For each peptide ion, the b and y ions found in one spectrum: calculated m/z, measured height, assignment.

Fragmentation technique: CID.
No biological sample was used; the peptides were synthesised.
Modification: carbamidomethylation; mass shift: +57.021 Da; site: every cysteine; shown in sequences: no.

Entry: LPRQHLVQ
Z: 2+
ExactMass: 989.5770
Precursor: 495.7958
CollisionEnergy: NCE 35
peakList:
- {mz: 147.076, ab: 6, annotation: "y1"}
- {mz: 246.145, ab: 14, annotation: "y2"}
- {mz: 316.685, ab: 3, annotation: "b5²⁺"}
- {mz: 359.229, ab: 8, annotation: "y3"}
- {mz: 367.245, ab: 2, annotation: "b3"}
- {mz: 373.227, ab: 32, annotation: "b6²⁺"}
- {mz: 390.727, ab: 1, annotation: "y6²⁺"}
- {mz: 422.761, ab: 100, annotation: "b7²⁺"}
- {mz: 439.254, ab: 12, annotation: "y7²⁺"}
- {mz: 632.363, ab: 12, annotation: "b5"}
- {mz: 745.447, ab: 26, annotation: "b6"}
- {mz: 780.448, ab: 1, annotation: "y6"}
- {mz: 844.515, ab: 24, annotation: "b7"}

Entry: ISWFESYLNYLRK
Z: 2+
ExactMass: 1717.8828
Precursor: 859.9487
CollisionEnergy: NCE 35
peakList:
- {mz: 303.214, ab: 12, annotation: "y2"}
- {mz: 387.203, ab: 2, annotation: "b3"}
- {mz: 416.298, ab: 12, annotation: "y3"}
- {mz: 485.279, ab: 2, annotation: "y7²⁺"}
- {mz: 528.795, ab: 4, annotation: "y8²⁺"}
- {mz: 534.271, ab: 8, annotation: "b4"}
- {mz: 579.361, ab: 31, annotation: "y4"}
- {mz: 593.317, ab: 4, annotation: "y9²⁺"}
- {mz: 663.314, ab: 15, annotation: "b5"}
- {mz: 666.851, ab: 12, annotation: "y10²⁺"}
- {mz: 693.404, ab: 62, annotation: "y5"}
- {mz: 750.346, ab: 6, annotation: "b6"}
- {mz: 759.891, ab: 100, annotation: "y11²⁺"}
- {mz: 786.896, ab: 17, annotation: "b12²⁺"}
- {mz: 803.407, ab: 85, annotation: "y12²⁺"}
- {mz: 806.488, ab: 67, annotation: "y6"}
- {mz: 913.409, ab: 6, annotation: "b7"}
- {mz: 969.552, ab: 38, annotation: "y7"}
- {mz: 1026.493, ab: 2, annotation: "b8"}
- {mz: 1056.584, ab: 98, annotation: "y8"}
- {mz: 1140.536, ab: 6, annotation: "b9"}
- {mz: 1185.626, ab: 60, annotation: "y9"}
- {mz: 1303.599, ab: 6, annotation: "b10"}
- {mz: 1332.695, ab: 33, annotation: "y10"}
- {mz: 1518.774, ab: 4, annotation: "y11"}
- {mz: 1572.785, ab: 12, annotation: "b12"}

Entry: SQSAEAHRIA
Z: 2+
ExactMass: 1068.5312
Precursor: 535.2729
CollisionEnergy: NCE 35
peakList:
- {mz: 203.139, ab: 3, annotation: "y2"}
- {mz: 216.098, ab: 26, annotation: "b2"}
- {mz: 284.172, ab: 2, annotation: "y5²⁺"}
- {mz: 303.130, ab: 8, annotation: "b3"}
- {mz: 348.693, ab: 2, annotation: "y6²⁺"}
- {mz: 356.156, ab: 10, annotation: "b7²⁺"}
- {mz: 359.240, ab: 39, annotation: "y3"}
- {mz: 374.167, ab: 3, annotation: "b4"}
- {mz: 384.212, ab: 6, annotation: "y7²⁺"}
- {mz: 427.728, ab: 70, annotation: "y8²⁺"}
- {mz: 434.207, ab: 89, annotation: "b8²⁺"}
- {mz: 490.749, ab: 100, annotation: "b9²⁺"}
- {mz: 491.757, ab: 7, annotation: "y9²⁺"}
- {mz: 496.299, ab: 50, annotation: "y4"}
- {mz: 503.210, ab: 23, annotation: "b5"}
- {mz: 567.336, ab: 49, annotation: "y5"}
- {mz: 574.247, ab: 3, annotation: "b6"}
- {mz: 696.379, ab: 46, annotation: "y6"}
- {mz: 711.306, ab: 21, annotation: "b7"}
- {mz: 767.416, ab: 33, annotation: "y7"}
- {mz: 854.448, ab: 91, annotation: "y8"}
- {mz: 867.407, ab: 12, annotation: "b8"}

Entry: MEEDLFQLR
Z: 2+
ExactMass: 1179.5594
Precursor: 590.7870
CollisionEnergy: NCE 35
peakList:
- {mz: 175.119, ab: 7, annotation: "y1"}
- {mz: 261.090, ab: 35, annotation: "b2"}
- {mz: 288.203, ab: 20, annotation: "y2"}
- {mz: 390.133, ab: 15, annotation: "b3"}
- {mz: 396.224, ab: 1, annotation: "y6²⁺"}
- {mz: 416.262, ab: 38, annotation: "y3"}
- {mz: 460.745, ab: 4, annotation: "y7²⁺"}
- {mz: 505.160, ab: 18, annotation: "b4"}
- {mz: 525.267, ab: 10, annotation: "y8²⁺"}
- {mz: 563.330, ab: 81, annotation: "y4"}
- {mz: 618.244, ab: 25, annotation: "b5"}
- {mz: 676.414, ab: 21, annotation: "y5"}
- {mz: 765.312, ab: 17, annotation: "b6"}
- {mz: 791.441, ab: 38, annotation: "y6"}
- {mz: 893.371, ab: 11, annotation: "b7"}
- {mz: 920.484, ab: 100, annotation: "y7"}
- {mz: 1006.455, ab: 17, annotation: "b8"}
- {mz: 1049.526, ab: 16, annotation: "y8"}